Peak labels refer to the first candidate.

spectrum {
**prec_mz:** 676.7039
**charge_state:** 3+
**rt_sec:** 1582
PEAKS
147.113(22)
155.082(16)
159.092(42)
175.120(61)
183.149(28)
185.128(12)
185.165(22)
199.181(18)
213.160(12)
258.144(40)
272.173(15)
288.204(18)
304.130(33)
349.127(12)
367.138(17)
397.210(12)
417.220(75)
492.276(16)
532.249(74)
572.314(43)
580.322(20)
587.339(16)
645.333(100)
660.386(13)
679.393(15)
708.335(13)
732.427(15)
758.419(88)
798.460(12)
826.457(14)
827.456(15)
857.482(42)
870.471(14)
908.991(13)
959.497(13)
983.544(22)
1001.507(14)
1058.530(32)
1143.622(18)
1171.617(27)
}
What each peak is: 175.120 y1; 185.128 b2; 185.165 int(IV-CO); 213.160 int(IV); 417.220 y3; 532.249 y4; 645.333 y5; 660.386 b5; 758.419 y6; 857.482 y7; 870.471 b15²⁺; 1001.507 b8; 1058.530 b9; 1143.622 a10; 1171.617 b10
Peptide candidates:
- AIYK[Formyl]RPEDGIVLIDQNR (confidence 60%)
- [Formyl]-AIYKRPEDGIVLIDQNR (confidence 20%)
The doubt is over which residue is modified.

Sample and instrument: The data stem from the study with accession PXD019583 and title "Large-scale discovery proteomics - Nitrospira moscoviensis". Sampled organism(s): Nitrospira moscoviensis. Sample details: strain: M-1; genome: NZ_CP011801.1; material: cells; medium: NOB mineral salts medium with nitrite; setting: membrane bioreactor, steady state; extract: membrane protein fraction (DDM solubilised). Digested with trypsin. Which instrument? Q Exactive.